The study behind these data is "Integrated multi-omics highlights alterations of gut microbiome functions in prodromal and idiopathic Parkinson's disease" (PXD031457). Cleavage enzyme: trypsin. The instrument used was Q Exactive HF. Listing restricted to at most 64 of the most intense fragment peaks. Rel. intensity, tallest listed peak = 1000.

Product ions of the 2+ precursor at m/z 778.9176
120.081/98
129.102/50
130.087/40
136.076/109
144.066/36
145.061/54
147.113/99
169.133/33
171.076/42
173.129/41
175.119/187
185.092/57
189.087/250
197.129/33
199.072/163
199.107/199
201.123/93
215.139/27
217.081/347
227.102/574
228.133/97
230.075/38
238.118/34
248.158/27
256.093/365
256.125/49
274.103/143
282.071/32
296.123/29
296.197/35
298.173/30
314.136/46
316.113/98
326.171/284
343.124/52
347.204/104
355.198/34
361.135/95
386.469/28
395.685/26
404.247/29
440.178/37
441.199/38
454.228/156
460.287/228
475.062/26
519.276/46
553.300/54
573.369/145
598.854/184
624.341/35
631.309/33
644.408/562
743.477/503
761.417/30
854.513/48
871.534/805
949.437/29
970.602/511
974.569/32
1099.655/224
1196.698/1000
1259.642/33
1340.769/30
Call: DTGSPEVQVAILTAR, probability 99%
Theoretical neutral mass: 1555.8206 Da
Precursor error: +0.0 ppm
Bond coverage: 12 of 14
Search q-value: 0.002
Measured neutral mass: 1555.821 Da
Peptide ends: one end was not made by the enzyme
Order not shown by the fragments: D1-T2, T13-A14
Matched peaks:
120.081/98 (?)
129.102/50 (?)
130.087/40 (?)
136.076/109 (?)
144.066/36 (?)
145.061/54 (internal GS)
147.113/99 (?)
169.133/33 (?)
171.076/42 (?)
173.129/41 (?)
175.119/187 (y1+)
185.092/57 (internal SP)
189.087/250 (a2+)
197.129/33 (internal LT-H2O)
199.072/163 (b2-H2O+)
199.107/199 (internal PE-CO)
201.123/93 (?)
215.139/27 (internal LT)
217.081/347 (b2+)
227.102/574 (internal PE)
228.133/97 (internal VQ)
230.075/38 (?)
238.118/34 (?)
248.158/27 (?)
256.093/365 (b3-H2O+)
256.125/49 (?)
274.103/143 (b3+)
282.071/32 (?)
296.123/29 (internal SPE-H2O)
296.197/35 (?)
298.173/30 (?)
314.136/46 (internal SPE)
316.113/98 (?)
326.171/284 (internal PEV)
343.124/52 (b4-H2O+)
347.204/104 (y3+)
355.198/34 (?)
361.135/95 (b4+)
386.469/28 (?)
395.685/26 (?)
404.247/29 (?)
440.178/37 (b5-H2O+)
441.199/38 (?)
454.228/156 (internal PEVQ)
460.287/228 (y4+)
475.062/26 (?)
519.276/46 (?)
553.300/54 (internal PEVQV)
573.369/145 (y5+)
598.854/184 (y11++)
624.341/35 (?)
631.309/33 (?)
644.408/562 (y6+)
743.477/503 (y7+)
761.417/30 (?)
854.513/48 (y8-NH3+)
871.534/805 (y8+)
949.437/29 (?)
970.602/511 (y9+)
974.569/32 (?)
1099.655/224 (y10+)
1196.698/1000 (y11+)
1259.642/33 (?)
1340.769/30 (?)